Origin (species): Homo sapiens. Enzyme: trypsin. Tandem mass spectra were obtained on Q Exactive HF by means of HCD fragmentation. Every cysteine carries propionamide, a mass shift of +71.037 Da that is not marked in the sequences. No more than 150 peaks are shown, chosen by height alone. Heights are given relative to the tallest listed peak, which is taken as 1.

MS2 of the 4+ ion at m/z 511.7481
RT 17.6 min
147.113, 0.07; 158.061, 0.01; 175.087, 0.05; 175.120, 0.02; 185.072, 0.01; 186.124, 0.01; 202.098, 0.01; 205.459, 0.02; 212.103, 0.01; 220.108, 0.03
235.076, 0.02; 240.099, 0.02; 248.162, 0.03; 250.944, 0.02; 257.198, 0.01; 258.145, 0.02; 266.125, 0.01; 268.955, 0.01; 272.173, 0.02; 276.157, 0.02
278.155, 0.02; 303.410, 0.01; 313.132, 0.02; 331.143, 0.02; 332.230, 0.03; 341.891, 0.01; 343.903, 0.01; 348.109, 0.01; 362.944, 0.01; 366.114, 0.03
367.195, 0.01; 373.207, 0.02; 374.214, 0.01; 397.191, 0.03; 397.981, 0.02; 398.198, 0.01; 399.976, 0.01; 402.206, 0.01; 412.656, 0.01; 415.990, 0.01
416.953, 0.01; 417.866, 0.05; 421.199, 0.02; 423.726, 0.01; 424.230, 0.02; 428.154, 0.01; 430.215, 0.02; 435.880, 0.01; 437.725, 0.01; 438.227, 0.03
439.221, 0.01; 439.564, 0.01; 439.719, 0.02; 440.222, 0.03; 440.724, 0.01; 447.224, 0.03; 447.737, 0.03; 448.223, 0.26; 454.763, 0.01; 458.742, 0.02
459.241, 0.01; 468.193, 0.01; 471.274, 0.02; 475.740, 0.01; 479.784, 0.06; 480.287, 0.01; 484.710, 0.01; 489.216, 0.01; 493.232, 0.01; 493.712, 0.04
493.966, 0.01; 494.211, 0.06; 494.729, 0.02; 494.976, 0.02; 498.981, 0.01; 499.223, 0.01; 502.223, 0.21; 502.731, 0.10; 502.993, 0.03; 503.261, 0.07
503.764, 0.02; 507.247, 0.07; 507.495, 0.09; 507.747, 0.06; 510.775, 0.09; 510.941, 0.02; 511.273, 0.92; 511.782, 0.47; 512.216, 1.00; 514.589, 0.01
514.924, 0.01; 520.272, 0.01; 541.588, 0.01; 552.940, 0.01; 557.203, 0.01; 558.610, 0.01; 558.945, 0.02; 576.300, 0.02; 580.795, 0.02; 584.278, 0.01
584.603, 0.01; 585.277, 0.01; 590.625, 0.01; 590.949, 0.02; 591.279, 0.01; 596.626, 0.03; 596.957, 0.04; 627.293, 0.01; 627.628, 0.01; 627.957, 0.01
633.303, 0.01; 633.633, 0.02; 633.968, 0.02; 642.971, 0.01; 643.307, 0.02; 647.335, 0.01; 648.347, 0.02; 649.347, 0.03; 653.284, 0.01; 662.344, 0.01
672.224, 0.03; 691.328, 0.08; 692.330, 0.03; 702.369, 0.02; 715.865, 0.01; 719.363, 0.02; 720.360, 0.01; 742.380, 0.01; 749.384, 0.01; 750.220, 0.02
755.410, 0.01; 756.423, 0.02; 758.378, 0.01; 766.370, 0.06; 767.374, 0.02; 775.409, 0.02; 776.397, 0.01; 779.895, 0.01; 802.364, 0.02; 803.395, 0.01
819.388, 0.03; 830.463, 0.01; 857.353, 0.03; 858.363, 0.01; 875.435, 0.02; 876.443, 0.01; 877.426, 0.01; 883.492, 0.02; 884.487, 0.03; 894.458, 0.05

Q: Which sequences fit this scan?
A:
1) QQNDQNRPSEKGEKEEK (98%)

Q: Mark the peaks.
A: 507.495 is p-NH3^4, 147.113 is y1, 507.247 is p-H2O^4, 507.747 is p-NH3^4 13C, 596.957 is y15^3 13C, 596.626 is y15^3, 240.099 is b2-NH3, 424.230 is y7^2, 276.157 is y2, 633.633 is b16^3 13C, 633.968 is b16^3 13C2, 719.363 is y6, 258.145 is y2-H2O, 580.795 is y10^2, 558.945 is y14^3 13C, 520.272 is y13^3, 633.303 is b16^3, 558.610 is y14^3, 779.895 is y13^2, 720.360 is y6 13C, 715.865 is y12^2, 439.564 is y11^3, 468.193 is b4-H2O, 662.344 is y5

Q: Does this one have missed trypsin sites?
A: The peptide has 2, after K11 and K14.

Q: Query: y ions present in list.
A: y1, y2, y5, y6, y7, y10, y11, y12, y13, y14 and y15.